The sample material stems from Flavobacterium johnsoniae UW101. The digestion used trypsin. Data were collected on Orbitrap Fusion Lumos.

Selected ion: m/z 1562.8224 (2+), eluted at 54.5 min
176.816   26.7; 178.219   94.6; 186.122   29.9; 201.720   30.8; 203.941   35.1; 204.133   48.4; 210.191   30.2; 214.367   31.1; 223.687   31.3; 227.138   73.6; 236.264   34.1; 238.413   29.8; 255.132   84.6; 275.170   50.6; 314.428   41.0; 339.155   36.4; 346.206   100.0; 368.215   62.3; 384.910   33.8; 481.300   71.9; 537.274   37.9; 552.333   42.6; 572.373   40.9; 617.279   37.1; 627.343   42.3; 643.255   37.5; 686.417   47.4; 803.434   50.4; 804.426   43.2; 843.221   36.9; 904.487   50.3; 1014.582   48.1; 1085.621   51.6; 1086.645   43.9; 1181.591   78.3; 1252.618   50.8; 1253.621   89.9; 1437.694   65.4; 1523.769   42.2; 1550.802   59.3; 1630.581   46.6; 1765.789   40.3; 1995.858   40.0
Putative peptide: (+26.02)-DIILANHTYNAGQIGWFVAGSALNLIAAGK 85%
Precursor mass error: -6.5 ppm
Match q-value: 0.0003
Source protein: Aconitate hydratase A (Fjoh_1952, A5FII8)
Protein's organism: Flavobacterium johnsoniae
Measured neutral mass: 3123.630 Da
Residues the ladder does not order: D1-I2, N6-H7, Y9-N10, G12-Q13, G15-V18, G20-L23, G29-K30
Peak labels: 186.122 [y2-H2O]; 204.133 [y2]; 227.138 [a2]; 255.132 [b2]; 275.170 [y3]; 346.206 [y4]; 368.215 [b3]; 481.300 [b4]; 552.333 [b5]; 572.373 [y6]; 686.417 [y7]; 803.434 [b7]; 904.487 [b8]; 1014.582 [y11]; 1085.621 [y12]; 1181.591 [b10]; 1252.618 [b11]; 1437.694 [b13]; 1550.802 [b14]